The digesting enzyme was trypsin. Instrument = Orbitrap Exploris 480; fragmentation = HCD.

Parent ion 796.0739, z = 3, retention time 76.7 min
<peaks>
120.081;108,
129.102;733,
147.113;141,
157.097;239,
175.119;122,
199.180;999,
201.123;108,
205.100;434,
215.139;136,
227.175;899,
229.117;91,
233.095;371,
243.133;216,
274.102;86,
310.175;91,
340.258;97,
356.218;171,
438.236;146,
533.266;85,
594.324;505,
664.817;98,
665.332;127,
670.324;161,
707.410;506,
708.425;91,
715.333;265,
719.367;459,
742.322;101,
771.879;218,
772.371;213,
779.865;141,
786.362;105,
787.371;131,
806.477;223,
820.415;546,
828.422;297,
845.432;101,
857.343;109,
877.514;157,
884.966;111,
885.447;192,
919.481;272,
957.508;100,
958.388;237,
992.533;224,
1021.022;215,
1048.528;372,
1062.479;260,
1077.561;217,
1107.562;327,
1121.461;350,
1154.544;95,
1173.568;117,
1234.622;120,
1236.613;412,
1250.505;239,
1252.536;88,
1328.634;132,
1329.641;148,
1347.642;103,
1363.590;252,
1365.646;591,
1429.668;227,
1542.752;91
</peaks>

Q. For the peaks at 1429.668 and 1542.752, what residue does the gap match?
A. The residue mass of leucine or isoleucine (L/I) is 113.084, which matches the gap of 113.084.

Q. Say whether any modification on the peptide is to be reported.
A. None.

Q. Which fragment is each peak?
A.
- 175.119: y1
- 205.100: a2
- 233.095: b2
- 340.258: internal LLI
- 533.266: y4
- 664.817: y11^2
- 670.324: y5
- 715.333: y12^2
- 771.879: y13^2
- 828.422: y14^2
- 884.966: y15^2
- 1021.022: y18^2
- 1077.561: y19^2
- 1154.544: y9
- 1328.634: y11
- 1329.641: y11 13C
- 1429.668: y12
- 1542.752: y13

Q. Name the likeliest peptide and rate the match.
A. TMLGSQLLITSSQDQLHQETR
ID confidence: 99%
Next best: -